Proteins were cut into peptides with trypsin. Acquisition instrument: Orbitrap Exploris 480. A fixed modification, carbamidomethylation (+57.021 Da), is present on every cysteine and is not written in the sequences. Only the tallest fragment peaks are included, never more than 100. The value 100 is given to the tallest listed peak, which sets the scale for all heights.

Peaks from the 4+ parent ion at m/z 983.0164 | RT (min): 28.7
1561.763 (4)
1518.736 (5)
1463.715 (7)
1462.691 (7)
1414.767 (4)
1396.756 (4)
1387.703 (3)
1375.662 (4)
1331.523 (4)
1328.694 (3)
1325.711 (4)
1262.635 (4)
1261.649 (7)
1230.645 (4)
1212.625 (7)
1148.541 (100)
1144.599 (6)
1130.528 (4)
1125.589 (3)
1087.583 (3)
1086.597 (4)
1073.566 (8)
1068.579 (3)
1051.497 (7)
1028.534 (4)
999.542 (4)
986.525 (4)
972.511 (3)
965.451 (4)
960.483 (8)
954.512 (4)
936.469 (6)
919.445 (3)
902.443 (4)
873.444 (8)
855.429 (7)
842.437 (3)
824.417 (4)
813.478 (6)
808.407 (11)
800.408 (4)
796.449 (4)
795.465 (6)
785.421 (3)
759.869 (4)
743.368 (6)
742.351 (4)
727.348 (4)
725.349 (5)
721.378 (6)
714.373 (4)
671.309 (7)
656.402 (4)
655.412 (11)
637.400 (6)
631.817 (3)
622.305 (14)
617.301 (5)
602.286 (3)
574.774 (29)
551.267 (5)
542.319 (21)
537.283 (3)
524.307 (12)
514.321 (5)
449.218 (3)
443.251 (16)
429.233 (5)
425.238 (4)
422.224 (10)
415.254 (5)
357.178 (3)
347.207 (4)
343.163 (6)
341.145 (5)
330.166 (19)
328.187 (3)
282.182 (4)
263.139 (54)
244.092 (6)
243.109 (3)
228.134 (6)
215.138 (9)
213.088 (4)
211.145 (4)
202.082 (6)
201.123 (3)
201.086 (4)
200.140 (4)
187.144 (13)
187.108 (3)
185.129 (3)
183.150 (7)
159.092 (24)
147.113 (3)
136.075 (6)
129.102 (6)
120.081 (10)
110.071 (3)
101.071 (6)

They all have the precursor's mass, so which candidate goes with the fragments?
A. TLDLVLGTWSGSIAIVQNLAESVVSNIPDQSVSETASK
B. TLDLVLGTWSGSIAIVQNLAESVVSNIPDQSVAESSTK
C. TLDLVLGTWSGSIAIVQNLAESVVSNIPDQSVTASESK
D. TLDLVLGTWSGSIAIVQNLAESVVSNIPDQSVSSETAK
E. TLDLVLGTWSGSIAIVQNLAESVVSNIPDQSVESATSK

The answer is TLDLVLGTWSGSIAIVQNLAESVVSNIPDQSVAESSTK, option B.

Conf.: high
Peak labels: immonium Q 101.07, y1-H2O 129.10, y1 147.11, y3-H2O++ 159.09, internal-IP-CO 183.15, internal-IA 185.13, internal-SV 187.11, a2 187.14, internal-VQ-CO 200.14, internal-AE 201.09, internal-SI 201.12, internal-SN 202.08, internal-IP 211.15, internal-PD 213.09, b2 215.14, internal-VQ 228.13, internal-QN 243.11, internal-DQ 244.09, internal-DLV 328.19, b3 330.17, internal-PDQ 341.15, a4 415.25, y4 422.22, b4-H2O 425.24, b4 443.25, a5 514.32, b5-H2O 524.31, b5 542.32, y5 551.27, y11++ 574.77, y6 622.31, b6-H2O 637.40, b6 655.41, y7 721.38, b8-H2O 795.47, y8 808.41, b8 813.48, y9-NH3 919.45, y9 936.47, b9 999.54, y10 1051.50, b10-H2O 1068.58, b10 1086.60, b11-H2O 1125.59, y11-H2O 1130.53, y11 1148.54, b12-H2O 1212.63, b12 1230.65, y12 1261.65, b13-H2O 1325.71, y13 1375.66, b14-H2O 1396.76, b14 1414.77, y14 1462.69, y15 1561.76